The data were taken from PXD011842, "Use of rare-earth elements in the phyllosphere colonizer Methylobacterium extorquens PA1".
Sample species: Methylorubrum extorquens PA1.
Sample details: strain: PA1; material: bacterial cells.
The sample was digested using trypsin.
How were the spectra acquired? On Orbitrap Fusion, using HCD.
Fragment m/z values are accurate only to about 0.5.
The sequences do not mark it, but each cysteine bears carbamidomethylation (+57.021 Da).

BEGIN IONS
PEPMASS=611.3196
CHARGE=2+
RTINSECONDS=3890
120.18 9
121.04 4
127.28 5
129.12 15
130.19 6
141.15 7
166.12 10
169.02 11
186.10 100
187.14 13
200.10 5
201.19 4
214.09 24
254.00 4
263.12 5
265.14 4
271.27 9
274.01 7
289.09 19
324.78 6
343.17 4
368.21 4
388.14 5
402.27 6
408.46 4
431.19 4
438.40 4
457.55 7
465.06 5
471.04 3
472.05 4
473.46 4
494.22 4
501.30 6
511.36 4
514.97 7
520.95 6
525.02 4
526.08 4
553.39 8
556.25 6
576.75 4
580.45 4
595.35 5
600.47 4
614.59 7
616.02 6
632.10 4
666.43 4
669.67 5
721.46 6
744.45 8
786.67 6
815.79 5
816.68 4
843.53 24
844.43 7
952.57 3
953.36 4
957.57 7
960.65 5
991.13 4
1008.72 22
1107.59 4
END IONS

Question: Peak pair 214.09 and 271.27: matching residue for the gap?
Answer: A residue mass of 57.02, that of glycine (G), matches the observed gap of 57.18.

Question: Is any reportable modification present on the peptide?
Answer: No, none.

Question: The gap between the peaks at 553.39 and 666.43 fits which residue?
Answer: A gap of 113.04 fits leucine or isoleucine (L/I), residue mass 113.08.

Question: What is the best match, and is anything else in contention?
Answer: NVGGEVLCKVF
Confidence: 0.99

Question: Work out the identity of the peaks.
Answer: 120.18 [imm F], 166.12 [y(1)], 186.10 [a(2)], 214.09 [b(2)], 265.14 [y(2)], 271.27 [b(3)], 553.39 [y(4)], 556.25 [b(6)], 666.43 [y(5)], 957.57 [b(9)], 1008.72 [y(9)], 1107.59 [y(10)]

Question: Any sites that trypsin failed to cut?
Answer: Cleavage was missed after K9, for a total of 1.